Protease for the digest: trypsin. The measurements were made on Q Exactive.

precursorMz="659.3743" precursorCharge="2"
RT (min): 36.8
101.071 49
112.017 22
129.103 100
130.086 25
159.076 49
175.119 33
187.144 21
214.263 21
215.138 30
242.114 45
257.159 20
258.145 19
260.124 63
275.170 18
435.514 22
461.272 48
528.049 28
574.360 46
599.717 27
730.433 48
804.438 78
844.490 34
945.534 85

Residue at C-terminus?
The residue is lysine (K).

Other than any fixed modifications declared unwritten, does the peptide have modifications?
No modifications to list.

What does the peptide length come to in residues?
Residues: 13.

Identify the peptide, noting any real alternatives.
TGTLTNGVLSVQK
Confidence in the match: almost certain, 99%
Alternatives: none found

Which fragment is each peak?
275.170 y2; 461.272 y4; 574.360 y5; 730.433 y7; 844.490 y8; 945.534 y9; 159.076 b2; 260.124 b3; 129.103 y1-H2O; 130.086 y1-NH3; 257.159 y2-H2O; 258.145 y2-NH3; 242.114 b3-H2O; 187.144 TL-CO internal; 215.138 TL internal; 101.071 imm Q

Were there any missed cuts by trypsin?
No.

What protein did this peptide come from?
P-type Zn(2+) transporter (cadA, S5ZWR5, Treponema pedis), residues 430 to 442.

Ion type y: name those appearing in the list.
y2, y4, y5, y7, y8 and y9.